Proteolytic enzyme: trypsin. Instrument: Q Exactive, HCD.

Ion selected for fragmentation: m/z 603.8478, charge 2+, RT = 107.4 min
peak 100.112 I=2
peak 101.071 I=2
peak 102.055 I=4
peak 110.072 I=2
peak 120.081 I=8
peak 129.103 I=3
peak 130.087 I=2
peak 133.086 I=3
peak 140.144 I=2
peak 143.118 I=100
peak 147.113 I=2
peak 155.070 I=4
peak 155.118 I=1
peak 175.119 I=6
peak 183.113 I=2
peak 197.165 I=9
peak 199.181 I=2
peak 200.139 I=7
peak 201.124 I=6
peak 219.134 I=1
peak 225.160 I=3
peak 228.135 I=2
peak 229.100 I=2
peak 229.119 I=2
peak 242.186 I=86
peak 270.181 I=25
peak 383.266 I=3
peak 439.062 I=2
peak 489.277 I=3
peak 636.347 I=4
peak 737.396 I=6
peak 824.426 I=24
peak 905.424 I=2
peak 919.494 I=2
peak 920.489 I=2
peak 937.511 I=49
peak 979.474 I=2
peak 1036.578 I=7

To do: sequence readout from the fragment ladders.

Neutral precursor mass: 1205.681 Da, from m/z 603.8478 at charge 2+.

Beginning at water plus a proton (19.018), read the y ions from the C-terminus:
y1 175.119: +156.101 = R
y ion 489.277: +314.158 = maybe K + W; order not shown
y ion 636.347: +147.070 = F
y ion 737.396: +101.049 = T
y ion 824.426: +87.030 = S
y ion 937.511: +113.085 = L/I
y ion 1036.578: +99.067 = V
Intact peptide (MH+) less the final y ion: 170.11 = L/I with the terminal +57.02

The b-ion series, read from the N-terminus, with a start of 1.007 (one proton):
b2 270.181: +269.174 = maybe L/I + R; order not shown
b3 383.266: +113.085 = L/I
b ion 919.494: +536.228 = residues left unassigned
(MH+ - H2O) less the final b ion: 269.18 = maybe L/I + R; order not shown

The complement of y 489.277 lies 201.08 from b 919.494: maybe N + S; order not shown
The complement of y 175.119 lies 113.08 from b 919.494: L/I

Reading, N- to C-terminus: [+57.0215]-LVLSTF[201.08 Da]LR (unresolved stretches are given as masses). Any L could be I.

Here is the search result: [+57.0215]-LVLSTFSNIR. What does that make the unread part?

The gap of 201.08 is SN, calculated 201.075.
The whole peptide comes to 1205.677 Da, against 1205.681 measured.

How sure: highly likely, 85%
Annotation:
120.08 → immonium F
143.12 → a1
175.12 → y1
183.11 → internal-LS-H2O
200.14 → internal-NI-CO
201.12 → internal-LS
228.14 → internal-NI
242.19 → a2
270.18 → b2
383.27 → b3
489.28 → y4
636.35 → y5
737.40 → y6
824.43 → y7
919.49 → b8
920.49 → y8-NH3
937.51 → y8
1036.58 → y9